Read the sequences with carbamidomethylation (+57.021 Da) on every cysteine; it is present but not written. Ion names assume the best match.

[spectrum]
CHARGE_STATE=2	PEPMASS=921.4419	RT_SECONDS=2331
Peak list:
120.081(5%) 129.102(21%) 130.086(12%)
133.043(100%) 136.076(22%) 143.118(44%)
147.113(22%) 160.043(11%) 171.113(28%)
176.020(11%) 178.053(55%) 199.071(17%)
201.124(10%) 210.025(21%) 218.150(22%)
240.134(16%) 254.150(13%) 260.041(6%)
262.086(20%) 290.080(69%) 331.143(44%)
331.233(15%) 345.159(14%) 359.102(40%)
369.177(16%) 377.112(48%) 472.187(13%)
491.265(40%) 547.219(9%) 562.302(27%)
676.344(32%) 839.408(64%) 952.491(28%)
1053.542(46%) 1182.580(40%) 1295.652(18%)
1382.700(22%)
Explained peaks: 147.113 [y1 +K], 218.150 [y2 +A], 331.233 [y3 +L], 491.265 [y4 +C], 562.302 [y5 +A], 676.344 [y6 +N], 839.408 [y7 +Y], 952.491 [y8 +L], 1053.542 [y9 +T], 1182.580 [y10 +E], 1382.700 [y12 +SL], 171.113 [b2 +AV], 331.143 [b3 +C], 547.219 [b5 +ES], 129.102 [y1-H2O], 130.086 [y1-NH3], 201.124 [y2-NH3], 143.118 [a2], 262.086 [int. CE-CO], 290.080 [int. CE], 345.159 [int. ACL], 359.102 [int. CES-H2O], 377.112 [int. CES], 133.043 [immonium C(cam)], 136.076 [immonium Y]
Rank 1: AVCESLETLYNACLAK
Posterior probability: 99%
Modified residues: only the fixed ones
Molecular formula: C78H128N20O27S2
Mass error: -0.4 ppm
Cleavages seen: 14 of 15

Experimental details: Organism: Macrostomum lignano. Conditions of this sample: strain: DV1; material: adhesive footprints. Protein cleavage by trypsin. Acquisition: HCD on Q Exactive.